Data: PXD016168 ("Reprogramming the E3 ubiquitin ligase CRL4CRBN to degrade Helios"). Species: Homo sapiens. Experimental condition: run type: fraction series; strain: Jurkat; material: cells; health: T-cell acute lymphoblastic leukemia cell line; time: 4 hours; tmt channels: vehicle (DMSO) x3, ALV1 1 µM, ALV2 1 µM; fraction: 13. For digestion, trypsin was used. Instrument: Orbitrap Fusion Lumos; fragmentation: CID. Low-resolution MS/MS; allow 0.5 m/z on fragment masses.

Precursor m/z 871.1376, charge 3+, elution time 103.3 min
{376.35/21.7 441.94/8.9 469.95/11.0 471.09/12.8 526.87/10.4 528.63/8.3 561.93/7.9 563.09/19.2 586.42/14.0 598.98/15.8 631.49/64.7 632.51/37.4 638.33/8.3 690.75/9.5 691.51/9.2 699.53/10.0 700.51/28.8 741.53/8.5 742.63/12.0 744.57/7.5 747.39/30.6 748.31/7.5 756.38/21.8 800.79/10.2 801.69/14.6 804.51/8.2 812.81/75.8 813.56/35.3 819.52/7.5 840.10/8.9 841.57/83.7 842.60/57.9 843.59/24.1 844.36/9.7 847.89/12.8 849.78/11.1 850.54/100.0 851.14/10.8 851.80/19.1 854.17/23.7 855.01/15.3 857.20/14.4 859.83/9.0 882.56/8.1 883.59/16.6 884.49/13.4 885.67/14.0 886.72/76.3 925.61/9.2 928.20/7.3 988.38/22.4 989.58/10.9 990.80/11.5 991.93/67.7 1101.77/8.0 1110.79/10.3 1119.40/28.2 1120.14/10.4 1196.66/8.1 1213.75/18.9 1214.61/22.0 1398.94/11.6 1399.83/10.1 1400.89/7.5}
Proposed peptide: [TMT6plex]-TSNSQHGNSAPSLLM[Oxidation]PLPGTK[TMT6plex] [high, 99%]
Modifications: a TMT 6/10/11-plex tag on the N-terminus, oxidation on M15 and a TMT 6/10/11-plex tag on K21 | Chemical formula: C106[13C]8H189N29[15N]2O36S | Theoretical neutral mass: 2610.3841 Da | Share of listed intensity explained: 34% | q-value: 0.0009 | From protein: Synergin gamma (SYNRG, Q9UMZ2) | Residues: 486-506 | Order not shown by the fragments: T1-Q5, H6-N8, S9-A10, P11-S12, P18-T20
Fragment assignments: 376.35 y_1, 631.49 y_4, 744.57 y_5, 841.57 y_6, 1101.77 y_8, 1214.61 y_9, 1398.94 y_11, 747.39 b_5, 528.63 b_8^2, 1213.75 b_10, 699.53 b_12^2, 812.81 b_14^2, 925.61 b_16-H2O^2, 748.31 b_5 iso1, 842.60 y_6 iso1, 1399.83 y_11 iso1